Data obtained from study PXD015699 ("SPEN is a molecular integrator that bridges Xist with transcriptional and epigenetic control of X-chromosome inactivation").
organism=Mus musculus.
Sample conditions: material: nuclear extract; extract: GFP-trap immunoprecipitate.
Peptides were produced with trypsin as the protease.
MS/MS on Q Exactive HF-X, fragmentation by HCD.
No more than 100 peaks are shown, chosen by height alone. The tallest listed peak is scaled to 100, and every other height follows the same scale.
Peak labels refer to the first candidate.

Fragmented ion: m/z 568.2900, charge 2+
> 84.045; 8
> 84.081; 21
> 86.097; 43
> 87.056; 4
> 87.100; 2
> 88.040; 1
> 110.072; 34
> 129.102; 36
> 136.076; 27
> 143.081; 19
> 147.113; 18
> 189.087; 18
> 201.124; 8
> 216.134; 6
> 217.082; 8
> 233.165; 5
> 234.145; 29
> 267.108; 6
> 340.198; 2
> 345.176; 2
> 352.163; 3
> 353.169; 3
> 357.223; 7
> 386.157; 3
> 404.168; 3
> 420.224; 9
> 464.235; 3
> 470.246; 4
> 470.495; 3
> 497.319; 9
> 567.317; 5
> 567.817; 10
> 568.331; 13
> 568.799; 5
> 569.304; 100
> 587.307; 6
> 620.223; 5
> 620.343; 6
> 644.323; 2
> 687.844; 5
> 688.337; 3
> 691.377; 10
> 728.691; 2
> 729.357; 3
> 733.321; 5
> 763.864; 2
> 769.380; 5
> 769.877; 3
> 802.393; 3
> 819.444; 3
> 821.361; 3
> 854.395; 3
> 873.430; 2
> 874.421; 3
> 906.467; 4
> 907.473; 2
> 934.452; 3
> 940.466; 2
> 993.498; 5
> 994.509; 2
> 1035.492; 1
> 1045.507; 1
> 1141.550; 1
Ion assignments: y1 147.11 | y2 234.15 | y3 420.22 | y5 620.34 | y6 691.38 | y7 819.44 | y8 906.47 | y9 993.50 | b2 143.08 | y1-H2O 129.10 | y2-H2O 216.13 | imm(Q-NH3) 84.05 | imm(K-NH3) 84.08 | y8 iso1 907.47 | y9 iso1 994.51
Proposed sequence: AASSQATVWSK
ID confidence: firm, 99%
Mods: none
Elemental formula: C49H78N14O17
Calculated monoisotopic mass: 1134.5669 Da
Precursor mass error: -1.3 ppm
Cleavages seen: 8 of 10
From protein: Protein FAM83D (Fam83d, Q9D7I8)
Taxon: Mus musculus